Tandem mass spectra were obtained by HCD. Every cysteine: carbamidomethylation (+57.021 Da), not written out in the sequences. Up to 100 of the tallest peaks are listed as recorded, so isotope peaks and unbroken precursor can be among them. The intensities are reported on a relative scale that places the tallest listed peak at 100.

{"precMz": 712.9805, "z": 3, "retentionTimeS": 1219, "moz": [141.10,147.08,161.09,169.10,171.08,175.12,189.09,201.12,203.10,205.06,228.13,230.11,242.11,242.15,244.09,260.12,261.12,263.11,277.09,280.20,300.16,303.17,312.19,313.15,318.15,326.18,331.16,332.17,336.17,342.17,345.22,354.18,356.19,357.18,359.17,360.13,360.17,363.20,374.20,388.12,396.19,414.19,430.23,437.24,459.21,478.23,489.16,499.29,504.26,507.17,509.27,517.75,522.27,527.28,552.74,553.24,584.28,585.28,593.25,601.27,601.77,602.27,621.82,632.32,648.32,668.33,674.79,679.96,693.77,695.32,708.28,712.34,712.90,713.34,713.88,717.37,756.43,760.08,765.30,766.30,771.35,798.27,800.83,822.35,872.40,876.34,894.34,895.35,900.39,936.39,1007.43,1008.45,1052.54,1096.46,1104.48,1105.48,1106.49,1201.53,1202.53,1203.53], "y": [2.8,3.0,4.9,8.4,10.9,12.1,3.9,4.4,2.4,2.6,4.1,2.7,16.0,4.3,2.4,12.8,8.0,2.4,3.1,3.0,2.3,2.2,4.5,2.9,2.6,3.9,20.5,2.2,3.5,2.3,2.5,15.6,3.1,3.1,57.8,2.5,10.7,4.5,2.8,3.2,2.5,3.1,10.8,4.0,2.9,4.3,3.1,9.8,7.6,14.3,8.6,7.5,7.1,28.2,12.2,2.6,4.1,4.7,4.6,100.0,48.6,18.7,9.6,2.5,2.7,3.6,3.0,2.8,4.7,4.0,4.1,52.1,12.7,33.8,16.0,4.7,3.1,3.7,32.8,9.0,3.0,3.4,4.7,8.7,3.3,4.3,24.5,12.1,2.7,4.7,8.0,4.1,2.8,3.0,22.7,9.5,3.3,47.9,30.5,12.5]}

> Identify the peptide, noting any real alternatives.
TSAAVTEEM[+15.9949]PPLEGDDDTSR [near certain]

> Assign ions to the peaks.
  175.12 y1
  363.20 y3
  478.23 y4
  593.25 y5
  708.28 y6
  765.30 y7
  894.34 y8
  1007.43 y9
  1104.48 y10
  552.74 y10²⁺
  1201.53 y11
  601.27 y11²⁺
  674.79 y12²⁺
  189.09 b2
  260.12 b3
  331.16 b4
  430.23 b5
  936.39 b9
  876.34 y8-H2O
  171.08 b2-H2O
  242.11 b3-H2O
  313.15 b4-H2O
  771.35 b8-H2O
  872.40 b9-CH4SO
  161.09 a2
  303.17 a4
  201.12 int(VT)
  230.11 int(SAA)
  242.15 int(AAV)
  277.09 int(EM[+15.9949])
  300.16 int(LEG)
  437.24 int(PPLE)
  459.21 int(VTEE)
  507.17 int(TEEM[+15.9949])
  332.17 b4 M+1
  601.77 y11²⁺ M+1
  602.27 y11²⁺ M+2
  766.30 y7 M+1
  1105.48 y10 M+1
  1106.49 y10 M+2
  1202.53 y11 M+1
  1203.53 y11 M+2

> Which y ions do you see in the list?
y1, y3, y4, y5, y6, y7, y8, y9, y10, y11 and y12.